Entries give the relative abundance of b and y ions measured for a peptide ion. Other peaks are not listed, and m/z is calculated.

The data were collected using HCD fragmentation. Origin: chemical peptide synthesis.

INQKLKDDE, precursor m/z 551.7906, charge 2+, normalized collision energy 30
148.060	12	y1
228.134	31	b2
263.087	18	y2
356.193	8	b3
378.114	6	y3
420.751	6	b7^2+
438.227	11	y7^2+
478.264	38	b8^2+
495.249	100	y8^2+
506.209	25	y4
597.372	11	b5
619.293	30	y5
747.388	37	y6
875.447	31	y7
989.490	22	y8

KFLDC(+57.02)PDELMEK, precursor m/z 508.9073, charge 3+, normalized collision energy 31
147.113	59	y1
276.155	31	y2
389.255	45	b3
407.196	76	y3
431.205	89	y7^2+
504.282	100	b4
511.220	6	y8^2+
520.280	61	y4
649.323	73	y5
664.312	82	b5
764.349	71	y6
861.402	100	y7
876.392	18	b7
1005.435	18	b8

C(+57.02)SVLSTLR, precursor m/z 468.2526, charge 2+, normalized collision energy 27
175.119	8	y1
248.070	34	b2
288.203	4	y2
295.187	2	y5^2+
344.721	1	y6^2+
347.138	31	b3
389.251	10	y3
460.222	3	b4
476.283	68	y4
589.367	100	y5
688.435	73	y6
775.467	28	y7

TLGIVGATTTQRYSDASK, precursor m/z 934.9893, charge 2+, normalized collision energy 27
147.113	46	y1
215.139	21	b2
234.145	25	y2
272.160	77	b3
305.182	63	y3
385.245	48	b4
484.313	17	b5
507.241	6	y5
693.336	33	y13^2+
742.871	71	y14^2+
782.902	19	b15^2+
799.413	25	y15^2+
826.405	8	y7
827.923	100	y16^2+
884.465	13	y17^2+
954.464	13	y8
1055.512	17	y9
1156.559	21	y10
1257.607	38	y11
1328.644	19	y12
1385.666	87	y13
1449.770	23	b14
1484.734	56	y14
1564.797	21	b15
1635.834	6	b16
1722.866	10	b17

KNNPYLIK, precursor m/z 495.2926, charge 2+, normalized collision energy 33
147.113	100	y1
243.145	3	b2
260.197	25	y2
309.156	3	b5^2+
357.188	10	b3
373.281	10	y3
454.241	7	b4
617.304	14	b5
633.397	27	y5
730.388	27	b6
747.440	19	y6
843.472	15	b7
861.483	34	y7

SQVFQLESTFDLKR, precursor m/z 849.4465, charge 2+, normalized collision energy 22
216.098	100	b2
315.166	100	b3
692.367	100	y11^2+
741.901	100	y12^2+
866.473	50	y7
995.516	100	y8
1108.600	50	y9